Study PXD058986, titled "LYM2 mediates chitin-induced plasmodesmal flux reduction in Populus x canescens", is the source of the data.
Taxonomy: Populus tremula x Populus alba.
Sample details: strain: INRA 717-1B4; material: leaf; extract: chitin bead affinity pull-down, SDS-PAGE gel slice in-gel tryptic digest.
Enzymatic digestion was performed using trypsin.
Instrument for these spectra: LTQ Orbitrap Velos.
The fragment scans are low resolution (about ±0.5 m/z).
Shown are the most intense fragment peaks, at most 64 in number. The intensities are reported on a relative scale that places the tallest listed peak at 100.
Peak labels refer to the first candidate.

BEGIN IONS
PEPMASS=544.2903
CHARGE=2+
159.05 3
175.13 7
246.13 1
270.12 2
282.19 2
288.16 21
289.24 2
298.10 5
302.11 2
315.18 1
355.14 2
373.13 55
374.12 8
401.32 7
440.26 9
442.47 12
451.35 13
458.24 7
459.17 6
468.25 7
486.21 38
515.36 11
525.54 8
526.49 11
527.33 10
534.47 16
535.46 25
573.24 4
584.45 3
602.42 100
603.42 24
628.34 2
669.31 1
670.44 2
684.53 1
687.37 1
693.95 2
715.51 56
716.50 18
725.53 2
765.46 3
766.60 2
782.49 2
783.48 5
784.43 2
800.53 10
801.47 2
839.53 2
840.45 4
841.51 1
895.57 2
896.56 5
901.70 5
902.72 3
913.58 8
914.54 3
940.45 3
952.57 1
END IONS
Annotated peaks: [(175.13, "y1"), (288.16, "y2"), (401.32, "y3"), (515.36, "y4"), (602.42, "y5"), (715.51, "y6"), (451.35, "y7^2"), (373.13, "b3"), (486.21, "b4"), (573.24, "b5"), (687.37, "b6"), (800.53, "b7"), (913.58, "b8"), (584.45, "y5-18"), (442.47, "y7-18^2"), (355.14, "b3-18"), (468.25, "b4-18"), (669.31, "b6-18"), (783.48, "b7-17"), (895.57, "b8-18"), (896.56, "b8-17"), (159.05, "a2"), (458.24, "a4"), (535.46, "parent-18^2"), (374.12, "b3 M+1"), (603.42, "y5 M+1"), (716.50, "y6 M+1"), (784.43, "b7-17 M+1"), (801.47, "b7 M+1"), (914.54, "b8 M+1")]
Top hit: ADE(+57.02)ISNIIR
Assignment confidence: moderate, 80%
Alternatives: (+57.02)-ADEISNIIR, very weak, 10%
These differ only in where the modification sits.
Measured neutral mass: 1086.566 Da